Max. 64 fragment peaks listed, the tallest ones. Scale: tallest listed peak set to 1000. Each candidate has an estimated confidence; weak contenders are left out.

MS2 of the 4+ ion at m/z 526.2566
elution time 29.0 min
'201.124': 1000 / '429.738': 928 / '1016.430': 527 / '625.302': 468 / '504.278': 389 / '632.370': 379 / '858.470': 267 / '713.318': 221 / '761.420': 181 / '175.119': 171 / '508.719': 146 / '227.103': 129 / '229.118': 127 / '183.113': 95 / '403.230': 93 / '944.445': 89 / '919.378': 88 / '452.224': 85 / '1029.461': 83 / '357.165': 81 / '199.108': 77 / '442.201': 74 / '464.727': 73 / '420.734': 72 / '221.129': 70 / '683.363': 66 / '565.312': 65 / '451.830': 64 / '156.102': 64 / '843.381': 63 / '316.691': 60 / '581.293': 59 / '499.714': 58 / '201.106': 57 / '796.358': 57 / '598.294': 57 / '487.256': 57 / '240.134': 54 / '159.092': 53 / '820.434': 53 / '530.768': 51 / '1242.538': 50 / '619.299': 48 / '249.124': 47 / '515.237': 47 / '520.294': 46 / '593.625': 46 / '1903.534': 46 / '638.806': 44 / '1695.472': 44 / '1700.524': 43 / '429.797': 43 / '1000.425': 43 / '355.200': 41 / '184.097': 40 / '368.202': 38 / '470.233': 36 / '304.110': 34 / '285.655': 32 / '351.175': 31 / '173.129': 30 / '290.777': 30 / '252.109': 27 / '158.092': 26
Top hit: DLPNRTEDTSDPEKTVER
Assignment confidence: 0.99
Formula: C85H140N26O36; Error: +2.3 ppm; Intensity explained: 64%; Precursor neutral mass: 2100.997 Da; Stretches of unproven order: D1-L2, P3-E7, V16-E17
Labelled peaks:
* 201.12 = a2
* 429.74 = y7(2+)
* 625.30 = y16(3+)
* 504.28 = y4
* 632.37 = y5
* 858.47 = y7
* 713.32 = internal PNRTED
* 761.42 = y6
* 175.12 = y1
* 227.10 = internal PE
* 229.12 = b2
* 403.23 = y3
* 199.11 = internal PE-CO
* 420.73 = y7-H2O(2+)
* 316.69 = y5(2+)
* 581.29 = y10(2+)
* 598.29 = internal PNRTE
* 487.26 = y8(2+)
* 530.77 = y9(2+)
* 638.81 = y11(2+)
* 355.20 = internal PEK
* 368.20 = internal PNR
* 158.09 = y1-NH3

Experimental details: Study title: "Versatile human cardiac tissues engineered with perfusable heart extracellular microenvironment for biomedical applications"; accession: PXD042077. In terms of species, the sample is from Sus scrofa domesticus. Decellularized porcine heart extracellular matrix (HEM) hydrogel, used as a scaffold for engineered human cardiac tissues, was profiled by bottom-up proteomics. The design tests reproducibility across production batches from one donor (A#1–A#3) and across different donor hearts (A, B, C). Sample conditions: material: decellularized heart extracellular matrix hydrogel. Peptides were produced with trypsin as the protease. Instrument: Q Exactive HF, HCD.